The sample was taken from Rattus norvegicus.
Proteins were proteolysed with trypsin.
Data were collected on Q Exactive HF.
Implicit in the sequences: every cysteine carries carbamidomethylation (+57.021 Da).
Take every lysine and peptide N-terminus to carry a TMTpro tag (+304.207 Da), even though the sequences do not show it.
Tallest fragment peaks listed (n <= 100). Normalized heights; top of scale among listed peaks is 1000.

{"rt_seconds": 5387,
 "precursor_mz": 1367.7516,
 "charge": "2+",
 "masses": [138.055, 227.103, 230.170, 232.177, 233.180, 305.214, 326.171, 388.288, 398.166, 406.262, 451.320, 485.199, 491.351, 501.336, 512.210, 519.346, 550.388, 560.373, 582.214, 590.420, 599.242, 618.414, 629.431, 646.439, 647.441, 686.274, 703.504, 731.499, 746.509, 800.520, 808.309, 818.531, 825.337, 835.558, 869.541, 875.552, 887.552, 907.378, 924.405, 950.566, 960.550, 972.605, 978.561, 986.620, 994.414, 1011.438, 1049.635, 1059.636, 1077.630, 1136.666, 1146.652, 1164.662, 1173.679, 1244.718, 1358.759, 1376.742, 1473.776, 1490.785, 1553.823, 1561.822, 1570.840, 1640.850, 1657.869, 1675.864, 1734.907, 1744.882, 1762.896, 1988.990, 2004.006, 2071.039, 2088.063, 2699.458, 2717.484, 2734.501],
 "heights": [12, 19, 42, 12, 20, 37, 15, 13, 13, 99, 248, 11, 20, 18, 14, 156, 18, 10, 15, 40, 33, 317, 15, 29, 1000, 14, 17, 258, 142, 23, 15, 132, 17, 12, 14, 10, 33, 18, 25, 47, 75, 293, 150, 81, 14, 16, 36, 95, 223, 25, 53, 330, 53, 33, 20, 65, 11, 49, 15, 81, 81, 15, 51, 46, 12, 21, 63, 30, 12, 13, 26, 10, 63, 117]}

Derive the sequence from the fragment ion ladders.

The precursor m/z of 1367.7516 at charge 2+ translates to a neutral mass of 2733.489 Da.

y series, read from the C-terminus, beginning at water plus a proton (19.018):
y1 451.320: +432.302 = K(+304.21)
y2 550.388: +99.068 = V
y3 647.441: +97.053 = P
y4 746.509: +99.068 = V
y5 875.552: +129.043 = E
y6 972.605: +97.053 = P
y7 1059.636: +87.031 = S
y8 1173.679: +114.043 = N
y9 1244.718: +71.039 = A
y10 1358.759: +114.041 = N
y11 1473.776: +115.017 = D
y12 1570.840: +97.064 = P
y13 1657.869: +87.029 = S
y 2004.006: +346.137 = residues not identified by this step
From the final y ion to the full peptide (MH+): 730.49 = residues not identified by this step

From the N-terminus, the b series, with one proton (1.007) as its origin:
b1 406.262: +405.255 = T with the terminal +304.21
b2 519.346: +113.084 = L/I
b3 618.414: +99.068 = V
b4 731.499: +113.085 = L/I
b5 818.531: +87.032 = S
b6 978.561: +160.030 = C(+57.02)
b7 1077.630: +99.069 = V
b8 1164.662: +87.032 = S
b10 1376.742: +212.080 = perhaps D + P (order unknown)
b11 1490.785: +114.043 = N
b12 1561.822: +71.037 = A
b13 1675.864: +114.042 = N
b14 1762.896: +87.032 = S
b16 1988.990: +226.094 = perhaps E + P (order unknown)
b17 2088.063: +99.073 = V
What remains between the final b ion and the whole peptide (MH+, less water)? 628.42 = residues not identified by this step

The peptide matched here is TLVLSCVSPDNANSPEVPVK; its mass is calculated as 2733.487 Da. The mass differences alone cannot distinguish L from I.

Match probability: 0.99
Identified fragments:
227.103 → internal-PE
305.214 → tag ion
326.171 → internal-PEV
398.166 → internal-PDNA
406.262 → b1
451.320 → y1
491.351 → a2
501.336 → b2-18
512.210 → internal-PDNAN
519.346 → b2
550.388 → y2
590.420 → a3
599.242 → internal-PDNANS
618.414 → b3
629.431 → y3-18
647.441 → y3
703.504 → a4
731.499 → b4
746.509 → y4
800.520 → b5-18
818.531 → b5
875.552 → y5
950.566 → a6
960.550 → b6-18
972.605 → y6
978.561 → b6
1049.635 → a7
1059.636 → y7
1077.630 → b7
1136.666 → a8
1146.652 → b8-18
1164.662 → b8
1173.679 → y8
1244.718 → y9
1358.759 → y10
1376.742 → b10
1473.776 → y11
1490.785 → b11
1553.823 → y12-17
1561.822 → b12
1570.840 → y12
1640.850 → y13-17
1657.869 → y13
1675.864 → b13
1734.907 → a14
1744.882 → b14-18
1762.896 → b14
1988.990 → b16
2004.006 → y16
2071.039 → b17-17
2088.063 → b17
2734.501 → p